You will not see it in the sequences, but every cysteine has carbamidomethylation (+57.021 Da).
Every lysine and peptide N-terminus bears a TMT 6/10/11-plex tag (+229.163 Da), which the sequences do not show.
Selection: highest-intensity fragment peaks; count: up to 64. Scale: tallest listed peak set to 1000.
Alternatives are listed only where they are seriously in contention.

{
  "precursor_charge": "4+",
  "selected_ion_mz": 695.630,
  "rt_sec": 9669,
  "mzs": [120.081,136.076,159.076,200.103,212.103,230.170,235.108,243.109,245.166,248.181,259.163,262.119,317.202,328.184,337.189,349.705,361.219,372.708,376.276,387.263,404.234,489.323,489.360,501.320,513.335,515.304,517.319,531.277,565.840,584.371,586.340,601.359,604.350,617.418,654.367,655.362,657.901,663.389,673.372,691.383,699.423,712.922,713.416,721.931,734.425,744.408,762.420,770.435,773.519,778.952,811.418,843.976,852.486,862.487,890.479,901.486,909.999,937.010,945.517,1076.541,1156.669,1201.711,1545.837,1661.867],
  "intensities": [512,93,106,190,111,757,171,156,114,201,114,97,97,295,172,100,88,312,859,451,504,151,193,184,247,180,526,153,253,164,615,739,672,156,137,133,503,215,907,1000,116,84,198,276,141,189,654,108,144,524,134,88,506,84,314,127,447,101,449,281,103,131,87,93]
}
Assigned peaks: 120.081 immonium F, 159.076 internal SA, 200.103 internal AQ, 230.170 tag ion, 243.109 internal NQ, 262.119 internal FN, 317.202 b1, 376.276 y1, 387.263 y4^2, 404.234 b2, 489.323 a3, 489.360 y2, 501.320 y6^2, 517.319 b3, 565.840 y7^2, 586.340 b4-H2O, 601.359 y8^2, 604.350 b4, 617.418 y3, 657.901 y9^2, 663.389 a5, 673.372 y15^3, 691.383 b5, 712.922 y10-H2O^2, 713.416 y10-NH3^2, 721.931 y10^2, 734.425 a6, 744.408 b6-H2O, 762.420 b6, 770.435 y11-NH3^2, 773.519 y4, 778.952 y11^2, 843.976 y12-NH3^2, 852.486 y12^2, 862.487 a7, 890.479 b7, 901.486 y13-NH3^2, 909.999 y13^2, 937.010 y14-NH3^2, 945.517 y14^2, 1076.541 b9, 1201.711 y8
Leading candidate: SSLSSAQADFNQLAELDRQIK
Probability: 99%
Could also be: none close
Modifications: only the fixed ones
Monoisotopic mass: 2778.4918 Da
Matched intensity: 82%
From protein: Spectrin alpha chain, non-erythrocytic 1 (SPTAN1, Q13813)
Location: 2138-2158
Protein's organism: Homo sapiens
Measured neutral mass: 2778.491 Da

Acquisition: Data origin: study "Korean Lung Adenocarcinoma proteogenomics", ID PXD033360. This one is from Homo sapiens. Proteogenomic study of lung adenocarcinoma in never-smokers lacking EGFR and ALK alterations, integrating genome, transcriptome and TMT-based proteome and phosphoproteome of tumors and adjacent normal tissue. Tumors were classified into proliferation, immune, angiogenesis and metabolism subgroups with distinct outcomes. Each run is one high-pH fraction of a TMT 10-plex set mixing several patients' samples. Sample conditions: material: lung tissue; clinical group: never-smoker lung adenocarcinoma without EGFR or ALK alteration; extract: tryptic peptides, high-pH reversed-phase fraction, global proteome; fraction: 16. Peptides were generated by digestion with trypsin. The instrument in this experiment was Q Exactive; ions were fragmented by HCD.